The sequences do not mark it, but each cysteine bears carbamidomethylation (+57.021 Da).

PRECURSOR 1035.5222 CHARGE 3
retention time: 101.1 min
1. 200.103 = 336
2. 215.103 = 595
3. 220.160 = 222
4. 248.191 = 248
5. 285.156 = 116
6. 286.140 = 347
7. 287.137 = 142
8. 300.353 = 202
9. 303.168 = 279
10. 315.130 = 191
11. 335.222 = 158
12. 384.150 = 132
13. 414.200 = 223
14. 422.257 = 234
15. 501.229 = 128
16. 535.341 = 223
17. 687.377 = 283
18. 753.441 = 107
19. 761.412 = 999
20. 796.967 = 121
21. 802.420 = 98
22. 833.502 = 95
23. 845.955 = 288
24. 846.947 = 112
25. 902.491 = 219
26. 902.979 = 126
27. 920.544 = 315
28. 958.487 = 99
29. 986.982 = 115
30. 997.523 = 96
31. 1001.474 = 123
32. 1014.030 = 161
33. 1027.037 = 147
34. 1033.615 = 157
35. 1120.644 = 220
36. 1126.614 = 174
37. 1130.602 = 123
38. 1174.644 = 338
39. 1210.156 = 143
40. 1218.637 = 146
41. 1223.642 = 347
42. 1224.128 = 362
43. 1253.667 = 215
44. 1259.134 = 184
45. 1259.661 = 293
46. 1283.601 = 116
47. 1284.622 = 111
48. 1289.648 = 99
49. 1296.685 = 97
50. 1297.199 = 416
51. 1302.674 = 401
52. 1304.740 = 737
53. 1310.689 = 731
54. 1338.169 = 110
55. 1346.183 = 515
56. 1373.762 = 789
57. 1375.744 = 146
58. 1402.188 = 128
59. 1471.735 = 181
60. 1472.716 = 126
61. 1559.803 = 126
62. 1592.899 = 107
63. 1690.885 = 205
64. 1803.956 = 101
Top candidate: VDAQSSAGEEDVLLSK[Label:2H(4)]S[Phospho]PSSLSANIISSPK[Label:2H(4)] (probable)
Chemical formula: C127H207[2H]8N34O53P | Theoretical neutral mass: 3103.5413 Da | Precursor error: +1.1 ppm | Bonds covered: 20 of 29 | From protein: Ubiquitin carboxyl-terminal hydrolase 32 (USP32, Q8NFA0) | Protein positions: 1345-1374 | Observed mass: 3103.545 Da | Order not fixed by the main ion series: V1-D2, G8-E9, E10-L13, P18-S19, A23-I25, P29-K30
Peaks accounted for: 248.19 y2, 335.22 y3, 422.26 y4, 535.34 y5, 833.50 y8, 920.54 y9, 1033.62 y10, 1120.64 y11, 1304.74 y13, 1471.74 y14, 802.42 y15++, 1690.89 y16, 845.96 y16++, 1803.96 y17, 902.49 y17++, 1130.60 y21++, 1223.64 y23++, 1259.13 y24++, 1302.67 y25++, 1346.18 y26++, 215.10 b2, 286.14 b3, 414.20 b4, 501.23 b5, 1373.76 y14-H3PO4, 687.38 y14-H3PO4++, 753.44 y15-H3PO4++, 1592.90 y16-H3PO4, 796.97 y16-H3PO4++, 1174.64 y23-H3PO4++, 1210.16 y24-H3PO4++, 1253.67 y25-H3PO4++, 1297.20 y26-H3PO4++, 200.10 int AQ, 220.16 int SK[Label:2H(4)], 287.14 int AQS, 315.13 int DAQ

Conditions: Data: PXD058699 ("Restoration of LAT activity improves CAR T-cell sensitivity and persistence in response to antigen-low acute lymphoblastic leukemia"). Organism(s): Homo sapiens. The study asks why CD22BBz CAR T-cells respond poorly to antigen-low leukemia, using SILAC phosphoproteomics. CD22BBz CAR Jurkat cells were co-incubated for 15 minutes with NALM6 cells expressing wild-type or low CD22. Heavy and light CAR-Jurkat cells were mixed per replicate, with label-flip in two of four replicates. Experimental condition: strain: Jurkat (CD22BBz CAR clone) co-incubated with NALM6; material: cells; time: 15 min co-incubation; extract: phosphopeptides (TiO2 and Fe-NTA enrichment); fraction: high pH fraction 6. Proteolysis was carried out with trypsin. For these measurements the instrument was Q Exactive HF-X and fragmentation was done by HCD.